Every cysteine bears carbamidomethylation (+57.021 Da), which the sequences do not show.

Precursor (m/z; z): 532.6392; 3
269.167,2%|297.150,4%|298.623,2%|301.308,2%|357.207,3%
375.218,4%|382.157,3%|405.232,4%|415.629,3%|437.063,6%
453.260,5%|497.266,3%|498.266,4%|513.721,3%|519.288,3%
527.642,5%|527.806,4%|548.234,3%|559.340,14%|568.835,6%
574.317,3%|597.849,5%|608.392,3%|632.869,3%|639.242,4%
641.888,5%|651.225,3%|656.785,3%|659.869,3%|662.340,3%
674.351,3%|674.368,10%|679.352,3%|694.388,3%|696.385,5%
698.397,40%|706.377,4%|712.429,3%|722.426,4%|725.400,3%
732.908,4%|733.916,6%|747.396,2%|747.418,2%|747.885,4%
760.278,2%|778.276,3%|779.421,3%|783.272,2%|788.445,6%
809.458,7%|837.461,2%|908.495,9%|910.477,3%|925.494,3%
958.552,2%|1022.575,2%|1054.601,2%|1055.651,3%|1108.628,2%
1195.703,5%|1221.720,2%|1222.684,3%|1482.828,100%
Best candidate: LSNARPGLIDALLDK [0.99]
Mods: none
Elemental formula: C70H122N20O22
Monoisotopic mass: 1594.9043 Da
Share of listed intensity explained: 57%
Bonds covered: 9 of 14
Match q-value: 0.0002
From protein: UDP-N-acetylglucosamine 1-carboxyvinyltransferase (murA, B8GZB1)
Measured neutral mass: 1594.896 Da
Peak identities: 1482.828 y14, 698.397 y13^2, 559.340 y5, 674.368 y6, 809.458 b8, 696.385 b7, 453.260 b9-NH3^2, 297.150 b3-H2O, 527.806 y10^2, 375.218 y3, 732.908 y14-H2O^2, 405.232 b8^2, 632.869 y12-NH3^2, 519.288 b10^2, 725.400 b14^2, 679.352 b7-NH3, 357.207 y3-H2O, 1054.601 y10

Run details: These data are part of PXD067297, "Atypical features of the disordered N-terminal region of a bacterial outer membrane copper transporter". Source organism: Caulobacter vibrioides NA1000. The sample: strain: NA1000; medium: PYE. The proteins underwent trypsin digestion. Instrument used: timsTOF Pro.